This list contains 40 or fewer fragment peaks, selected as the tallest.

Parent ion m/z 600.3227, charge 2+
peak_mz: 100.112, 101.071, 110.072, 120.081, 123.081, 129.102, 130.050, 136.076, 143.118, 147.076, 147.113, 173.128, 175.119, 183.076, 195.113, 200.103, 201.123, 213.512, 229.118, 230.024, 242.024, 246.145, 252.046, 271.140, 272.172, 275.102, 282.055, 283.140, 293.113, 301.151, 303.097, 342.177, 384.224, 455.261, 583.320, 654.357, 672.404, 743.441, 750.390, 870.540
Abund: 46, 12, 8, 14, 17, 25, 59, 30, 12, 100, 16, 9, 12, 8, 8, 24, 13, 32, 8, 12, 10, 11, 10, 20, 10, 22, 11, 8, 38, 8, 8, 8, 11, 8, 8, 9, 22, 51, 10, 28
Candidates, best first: {"AQAALQAVNSVQ": "confident"}
Elemental formula: C50H86N16O18; Intensity explained: 39%; Bonds covered: 8 of 11; Protein: Polypyrimidine tract-binding protein 1 (PTBP1, P26599); Cleavage: one end was not made by the enzyme; Residues the ladder does not order: A1-Q2, V8-S10
Explained peaks: 147.076 y1+, 130.050 y1-NH3+, 200.103 b2+, 271.140 b3+, 101.071 Imm-Q, 246.145 y2+, 384.224 internal-QAAL, 654.357 b7+, 283.140 internal-VNS-H2O, 301.151 internal-VNS, 583.320 b6+, 455.261 b5+, 229.118 y2-NH3+, 183.076 b2-NH3+, 342.177 b4+

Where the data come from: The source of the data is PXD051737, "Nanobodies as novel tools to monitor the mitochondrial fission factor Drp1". The sample originates from Homo sapiens. Sample details: strain: U2OS; material: cell lysate pull-down (bound fraction); extract: nanotrap immunoprecipitation. Peptides were produced with trypsin as the protease. Instrument of acquisition: Q Exactive HF. Fragments with a clear isotope pattern were recalculated as singly charged ions.